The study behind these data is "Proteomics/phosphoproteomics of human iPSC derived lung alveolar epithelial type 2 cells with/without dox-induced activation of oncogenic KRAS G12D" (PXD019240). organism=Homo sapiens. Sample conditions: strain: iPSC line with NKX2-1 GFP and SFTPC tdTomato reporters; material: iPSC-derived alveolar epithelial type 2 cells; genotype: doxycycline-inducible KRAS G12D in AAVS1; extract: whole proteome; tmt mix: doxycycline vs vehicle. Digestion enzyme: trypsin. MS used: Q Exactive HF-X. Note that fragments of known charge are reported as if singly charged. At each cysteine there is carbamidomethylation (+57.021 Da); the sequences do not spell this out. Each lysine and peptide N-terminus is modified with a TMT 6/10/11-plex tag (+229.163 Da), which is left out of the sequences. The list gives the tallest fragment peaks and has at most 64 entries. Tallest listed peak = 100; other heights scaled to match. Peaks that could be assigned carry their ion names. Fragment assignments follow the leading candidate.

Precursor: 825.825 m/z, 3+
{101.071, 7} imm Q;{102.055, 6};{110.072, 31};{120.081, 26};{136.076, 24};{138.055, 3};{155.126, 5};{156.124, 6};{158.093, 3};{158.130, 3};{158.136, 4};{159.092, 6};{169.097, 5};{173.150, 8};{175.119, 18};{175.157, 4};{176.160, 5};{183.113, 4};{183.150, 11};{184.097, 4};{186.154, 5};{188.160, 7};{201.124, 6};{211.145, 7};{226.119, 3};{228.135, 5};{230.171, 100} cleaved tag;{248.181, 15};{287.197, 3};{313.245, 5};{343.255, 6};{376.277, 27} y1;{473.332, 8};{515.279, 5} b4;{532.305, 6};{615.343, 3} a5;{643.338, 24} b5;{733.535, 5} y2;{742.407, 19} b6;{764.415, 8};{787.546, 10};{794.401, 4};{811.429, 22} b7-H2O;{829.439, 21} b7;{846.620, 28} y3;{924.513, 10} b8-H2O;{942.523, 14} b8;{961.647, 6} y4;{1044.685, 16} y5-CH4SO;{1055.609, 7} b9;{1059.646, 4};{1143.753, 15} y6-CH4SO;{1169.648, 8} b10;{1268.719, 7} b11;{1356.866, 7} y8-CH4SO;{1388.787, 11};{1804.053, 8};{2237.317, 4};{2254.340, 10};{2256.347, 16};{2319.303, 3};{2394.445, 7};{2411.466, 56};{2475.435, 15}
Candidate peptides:
#1 GGGNQVSLLNVVM(ox)DLKK: very high, 99%
Modifications: oxidation on M13
Calculated mass: 2474.4499 Da
Observed mass: 2474.453 Da